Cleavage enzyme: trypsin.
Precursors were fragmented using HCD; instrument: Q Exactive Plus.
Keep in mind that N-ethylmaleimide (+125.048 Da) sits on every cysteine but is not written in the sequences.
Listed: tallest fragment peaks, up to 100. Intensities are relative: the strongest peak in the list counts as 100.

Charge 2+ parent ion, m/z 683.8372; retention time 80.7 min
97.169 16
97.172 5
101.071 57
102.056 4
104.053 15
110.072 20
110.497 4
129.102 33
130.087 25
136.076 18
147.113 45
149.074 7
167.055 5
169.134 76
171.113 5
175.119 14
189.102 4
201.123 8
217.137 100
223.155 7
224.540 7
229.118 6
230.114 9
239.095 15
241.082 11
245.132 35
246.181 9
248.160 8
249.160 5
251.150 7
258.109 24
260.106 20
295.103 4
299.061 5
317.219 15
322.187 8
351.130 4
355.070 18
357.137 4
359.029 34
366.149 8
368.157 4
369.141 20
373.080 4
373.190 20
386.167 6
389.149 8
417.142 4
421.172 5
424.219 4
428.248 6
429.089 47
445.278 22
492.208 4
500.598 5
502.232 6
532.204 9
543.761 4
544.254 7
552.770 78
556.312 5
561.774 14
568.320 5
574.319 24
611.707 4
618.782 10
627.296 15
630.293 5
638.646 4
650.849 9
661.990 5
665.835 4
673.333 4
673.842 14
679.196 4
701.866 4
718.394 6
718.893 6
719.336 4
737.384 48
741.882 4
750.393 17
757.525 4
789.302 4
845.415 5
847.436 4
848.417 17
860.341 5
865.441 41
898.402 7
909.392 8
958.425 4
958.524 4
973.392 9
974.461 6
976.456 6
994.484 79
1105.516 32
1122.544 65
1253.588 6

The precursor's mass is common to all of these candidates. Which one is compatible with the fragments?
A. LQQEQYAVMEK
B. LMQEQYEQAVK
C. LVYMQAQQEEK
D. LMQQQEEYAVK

LMQEQYEQAVK, choice B.

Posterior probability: 0.99
Peak labels: 217.137 is a2, 994.484 is y8, 552.770 is y9-H2O(2+), 1122.544 is y9, 101.071 is imm Q, 737.384 is y6, 147.113 is y1, 865.441 is y7, 245.132 is b2, 129.102 is y1-H2O, 1105.516 is y9-NH3, 130.087 is y1-NH3, 258.109 is int QE, 574.319 is y5, 445.278 is y4, 373.190 is b3, 260.106 is int MQ, 136.076 is imm Y, 848.417 is y7-NH3, 104.053 is imm M, 317.219 is y3, 627.296 is y10(2+), 561.774 is y9(2+), 618.782 is y10-NH3(2+), 246.181 is y2, 230.114 is int QE-CO, 389.149 is int MQE, 502.232 is b4, 428.248 is y4-NH3, 1253.588 is y10, 386.167 is int QEQ, 421.172 is int EQY, 171.113 is int AV, 556.312 is y5-H2O, 630.293 is b5, 368.157 is int QEQ-H2O, 424.219 is y7-H2O(2+), 102.056 is imm E, 492.208 is int YEQA, 847.436 is y7-H2O